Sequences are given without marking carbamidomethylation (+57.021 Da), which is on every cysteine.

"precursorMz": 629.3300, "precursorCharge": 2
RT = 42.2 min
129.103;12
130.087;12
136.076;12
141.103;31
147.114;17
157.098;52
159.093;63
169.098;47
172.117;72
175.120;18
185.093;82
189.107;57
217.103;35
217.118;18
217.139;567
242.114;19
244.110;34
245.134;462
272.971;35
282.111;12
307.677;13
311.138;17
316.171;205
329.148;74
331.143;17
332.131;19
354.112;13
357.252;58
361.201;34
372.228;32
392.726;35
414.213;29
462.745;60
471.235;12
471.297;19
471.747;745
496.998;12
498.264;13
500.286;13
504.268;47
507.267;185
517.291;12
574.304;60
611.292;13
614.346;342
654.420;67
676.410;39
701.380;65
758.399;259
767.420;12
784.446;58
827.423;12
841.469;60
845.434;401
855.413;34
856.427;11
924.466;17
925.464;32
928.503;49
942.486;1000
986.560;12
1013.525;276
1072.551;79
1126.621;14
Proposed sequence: MLAPSGSPGVWR
Match probability: 99%
Molecular formula: C56H88N16O15S | Mass error: +9.4 ppm | Explained intensity: 82% | Backbone bonds with an ion: 9 of 11 | Protein's organism: Homo sapiens | Order taken from the database: M1-L2, G9-V10
Peak assignments: 175.120 -> y1 +R; 361.201 -> y2 +W; 517.291 -> y4 +GV; 614.346 -> y5 +P; 701.380 -> y6 +S; 758.399 -> y7 +G; 845.434 -> y8 +S; 942.486 -> y9 +P; 471.747 -> y9²⁺; 1013.525 -> y10 +A; 507.267 -> y10²⁺; 245.134 -> b2 +ML; 316.171 -> b3 +A; 827.423 -> y8-H2O; 414.213 -> y8-H2O²⁺; 925.464 -> y9-NH3; 462.745 -> y9-H2O²⁺; 498.264 -> y10-H2O²⁺; 217.139 -> a2; 129.103 -> internal GV-CO; 141.103 -> internal AP-CO; 157.098 -> internal GV; 169.098 -> internal AP; 185.093 -> internal PS; 242.114 -> internal PSG; 329.148 -> internal PSGS; 159.093 -> W immonium

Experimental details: The sample was sourced from Homo sapiens. Proteins were proteolysed with trypsin. Fragmentation technique: HCD.